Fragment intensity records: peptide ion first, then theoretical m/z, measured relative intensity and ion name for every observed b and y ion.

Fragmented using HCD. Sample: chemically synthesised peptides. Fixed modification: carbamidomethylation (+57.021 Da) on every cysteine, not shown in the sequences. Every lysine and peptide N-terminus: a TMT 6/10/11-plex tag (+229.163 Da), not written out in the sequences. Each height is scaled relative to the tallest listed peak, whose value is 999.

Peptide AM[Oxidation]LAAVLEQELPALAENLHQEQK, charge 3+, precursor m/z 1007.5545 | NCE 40
301.21 110 b1+
317.19 30 y3++
376.28 240 y1+
448.24 120 b2+
449.75 100 y5++
504.33 270 y2+
506.29 10 y6++
561.33 130 b3+
563.31 20 y7++
627.84 20 y8++
632.36 310 b4+
633.38 420 y3+
663.35 20 y9++
703.40 859 b5+
719.90 20 y10++
761.44 480 y4+
802.47 999 b6+
803.94 60 y12++
898.49 440 y5+
915.55 370 b7+
1011.58 100 y6+
1044.60 280 b8+
1125.62 110 y7+
1172.65 70 b9+
1254.66 80 y8+
1301.70 120 b10+
1325.70 120 y9+
1414.78 60 b11+
1438.79 50 y10+
1509.82 30 y11+
1606.88 170 y12+
1719.96 10 y13+

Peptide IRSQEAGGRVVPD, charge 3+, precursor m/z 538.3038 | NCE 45
231.10 999 y2+
250.18 110 b2++
293.70 30 b3++
330.17 40 y3+
343.25 140 b1+
357.73 40 b4++
422.25 130 b5++
457.77 60 b6++
486.28 170 b7++
499.36 20 b2+
514.79 250 b8++
585.34 220 y5+
586.39 140 b3+
592.84 50 b9++
642.36 30 y6+
699.38 160 y7+
770.42 190 y8+
843.49 30 b5+
899.46 60 y9+
1028.57 50 b8+
1114.55 50 y11+

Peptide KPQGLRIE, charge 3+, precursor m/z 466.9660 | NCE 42
148.06 150 y1+
261.14 100 y2+
294.22 420 b1++
406.77 190 b3++
417.25 70 y3+
435.28 629 b4++
491.83 320 b5++
587.43 100 b1+
715.41 170 y6+
812.46 999 y7+